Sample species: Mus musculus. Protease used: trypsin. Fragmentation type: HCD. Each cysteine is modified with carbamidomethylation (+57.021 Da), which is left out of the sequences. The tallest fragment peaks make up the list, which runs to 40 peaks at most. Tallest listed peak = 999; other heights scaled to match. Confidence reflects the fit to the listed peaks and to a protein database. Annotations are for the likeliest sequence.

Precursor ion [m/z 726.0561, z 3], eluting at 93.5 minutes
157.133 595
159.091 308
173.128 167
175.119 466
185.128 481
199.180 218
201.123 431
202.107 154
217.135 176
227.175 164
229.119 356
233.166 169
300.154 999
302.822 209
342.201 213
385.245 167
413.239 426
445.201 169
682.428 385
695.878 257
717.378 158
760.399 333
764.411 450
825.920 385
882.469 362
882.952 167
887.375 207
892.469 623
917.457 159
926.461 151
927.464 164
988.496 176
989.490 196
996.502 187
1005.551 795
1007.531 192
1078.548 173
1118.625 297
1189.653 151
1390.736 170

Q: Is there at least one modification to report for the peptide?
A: The answer is no.

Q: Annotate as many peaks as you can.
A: y_1 (175.119), y_7 (764.411), y_8 (892.469), y_9 (1005.551), y_10 (1118.625), y_11 (1189.653), y_13 (1390.736), y_13^2 (695.878), y_14^2 (760.399), y_15^2 (825.920), y_16^2 (882.469), y_18^2 (996.502), b_2 (185.128), b_3 (300.154), b_4 (413.239), a_2 (157.133), a_4 (385.245), internal LL-CO (199.180), internal LD-CO (201.123), internal LL (227.175), internal LD (229.119), internal LDL (342.201)

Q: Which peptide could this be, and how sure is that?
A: ALDLLMESNAIIQSMAAKTR - 0.99